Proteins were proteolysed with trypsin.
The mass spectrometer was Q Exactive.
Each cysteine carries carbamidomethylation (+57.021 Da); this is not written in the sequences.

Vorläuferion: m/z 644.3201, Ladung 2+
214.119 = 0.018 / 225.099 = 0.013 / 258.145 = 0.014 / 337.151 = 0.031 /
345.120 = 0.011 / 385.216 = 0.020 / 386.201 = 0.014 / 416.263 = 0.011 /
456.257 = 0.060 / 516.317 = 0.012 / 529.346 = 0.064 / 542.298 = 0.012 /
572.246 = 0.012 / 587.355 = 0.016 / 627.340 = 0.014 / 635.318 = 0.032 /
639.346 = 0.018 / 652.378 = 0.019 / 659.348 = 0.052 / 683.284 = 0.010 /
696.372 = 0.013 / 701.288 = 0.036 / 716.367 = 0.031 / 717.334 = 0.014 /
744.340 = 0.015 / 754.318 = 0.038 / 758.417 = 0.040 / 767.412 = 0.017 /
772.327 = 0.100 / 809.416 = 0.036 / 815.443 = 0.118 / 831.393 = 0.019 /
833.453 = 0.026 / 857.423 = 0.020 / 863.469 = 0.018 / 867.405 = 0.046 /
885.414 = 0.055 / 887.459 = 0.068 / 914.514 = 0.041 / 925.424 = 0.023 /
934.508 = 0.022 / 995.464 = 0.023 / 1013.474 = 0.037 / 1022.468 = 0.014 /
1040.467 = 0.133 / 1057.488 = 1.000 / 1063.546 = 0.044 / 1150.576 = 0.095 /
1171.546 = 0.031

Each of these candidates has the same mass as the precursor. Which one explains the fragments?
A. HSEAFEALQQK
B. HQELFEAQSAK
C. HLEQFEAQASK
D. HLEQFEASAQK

A, HSEAFEALQQK.

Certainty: secure, 99%
Labelled peaks: [(772.327, "b7"), (1150.576, "y10"), (885.414, "b8"), (867.405, "b8-H2O"), (1063.546, "y9"), (754.318, "b7-H2O"), (1013.474, "b9"), (701.288, "b6"), (635.318, "parent-H2O++"), (995.464, "b9-H2O"), (934.508, "y8"), (857.423, "a8"), (863.469, "y7"), (587.355, "y5"), (258.145, "y2-NH3"), (386.201, "y3-NH3"), (225.099, "b2"), (572.246, "b5"), (516.317, "y4"), (683.284, "b6-H2O")]